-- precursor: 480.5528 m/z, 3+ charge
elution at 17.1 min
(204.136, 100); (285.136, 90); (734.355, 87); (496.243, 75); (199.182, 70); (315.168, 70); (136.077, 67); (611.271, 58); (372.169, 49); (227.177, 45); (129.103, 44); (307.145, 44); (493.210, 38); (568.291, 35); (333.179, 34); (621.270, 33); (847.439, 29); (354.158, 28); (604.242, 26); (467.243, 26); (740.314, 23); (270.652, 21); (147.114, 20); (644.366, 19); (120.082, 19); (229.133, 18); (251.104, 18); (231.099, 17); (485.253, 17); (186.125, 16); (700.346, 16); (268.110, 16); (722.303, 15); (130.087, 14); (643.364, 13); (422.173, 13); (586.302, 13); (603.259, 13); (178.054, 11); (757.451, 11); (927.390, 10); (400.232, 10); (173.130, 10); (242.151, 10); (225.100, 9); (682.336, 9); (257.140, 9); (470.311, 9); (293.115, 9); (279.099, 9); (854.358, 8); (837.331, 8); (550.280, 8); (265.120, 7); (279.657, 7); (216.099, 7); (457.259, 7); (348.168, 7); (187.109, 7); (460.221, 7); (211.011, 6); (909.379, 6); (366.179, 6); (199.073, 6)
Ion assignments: y1 147.114, y2 204.136, y3 333.179, y4 496.243, y5 611.271, y6 740.314, y7 854.358, b2 285.136, b3 372.169, b4 485.253, b5 586.302, b6 700.346, y1-H2O 129.103, y1-NH3 130.087, y2-H2O 186.125, y2-NH3 187.109, y3-H2O 315.168, y6-H2O 722.303, y7-NH3 837.331, b3-H2O 354.158, b4-H2O 467.243, b5-H2O 568.291, b6-H2O 682.336, b8-NH3 927.390, a2 257.140, a4 457.259, internal TN 216.099, internal HS 225.100, internal DY-CO 251.104, internal YE-CO 265.120, internal DY 279.099, internal YE 293.115, Imm-F 120.082, Imm-Y 136.077
Potential peptides:
1) FHSLTNEDYEGK [near certain, 99%]
Mods: none
Calculated mass: 1438.6365 Da
Precursor mass error: +0.1 ppm
Intensity explained: 61%
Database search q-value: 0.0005
Protein match: Chaperone protein HtpG (HtpG, Q1PZN3)
Protein's organism: Kuenenia stuttgartiensis
Residues the ladder does not order: F1-H2

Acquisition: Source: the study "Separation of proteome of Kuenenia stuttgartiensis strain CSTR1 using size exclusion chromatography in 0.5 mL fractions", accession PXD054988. The sample was prepared from Candidatus Kuenenia stuttgartensis. Digestion protease: trypsin. Acquisition: HCD on Orbitrap Fusion.